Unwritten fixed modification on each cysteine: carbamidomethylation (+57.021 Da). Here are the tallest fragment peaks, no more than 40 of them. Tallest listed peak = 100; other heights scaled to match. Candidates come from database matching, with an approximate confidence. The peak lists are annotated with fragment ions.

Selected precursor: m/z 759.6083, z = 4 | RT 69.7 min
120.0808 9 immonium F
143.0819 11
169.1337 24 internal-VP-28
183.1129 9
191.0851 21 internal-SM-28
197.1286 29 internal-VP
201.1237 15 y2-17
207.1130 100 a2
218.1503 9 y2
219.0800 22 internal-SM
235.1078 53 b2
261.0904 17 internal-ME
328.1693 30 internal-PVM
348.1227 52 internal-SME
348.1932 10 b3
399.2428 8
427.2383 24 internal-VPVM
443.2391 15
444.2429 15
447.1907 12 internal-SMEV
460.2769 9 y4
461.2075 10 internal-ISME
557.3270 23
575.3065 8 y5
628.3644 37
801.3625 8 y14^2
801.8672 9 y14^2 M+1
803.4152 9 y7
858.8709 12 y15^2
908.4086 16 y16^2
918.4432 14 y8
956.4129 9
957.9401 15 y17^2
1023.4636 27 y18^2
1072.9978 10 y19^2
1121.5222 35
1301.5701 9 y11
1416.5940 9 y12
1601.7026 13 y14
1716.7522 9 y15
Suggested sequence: SFISMEVPVMVVN[Deamidated]GKDDMHDVEDELAK (confidence 0.99)
PTMs: deamidation on N13
Elemental formula: C130H207N31O46S3
Neutral mass: 3034.404 Da
Order not fixed by the main ion series: S1-F2, S4-P8, G14-K15, D17-H19, V21-E22, E24-L25, A26-K27

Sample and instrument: The sample was prepared from Homo sapiens. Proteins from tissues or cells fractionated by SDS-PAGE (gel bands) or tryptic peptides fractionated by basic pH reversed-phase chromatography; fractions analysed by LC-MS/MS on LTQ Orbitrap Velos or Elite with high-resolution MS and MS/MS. Sample details: clinical group: histologically normal; time: adult; material: CD4+ T cells; extract: basic reversed-phase peptide fractionation; method: basic reversed-phase fractionation, LTQ Orbitrap Elite; fraction: 12. Digestion of the proteins employed trypsin. Fragmentation mode: HCD.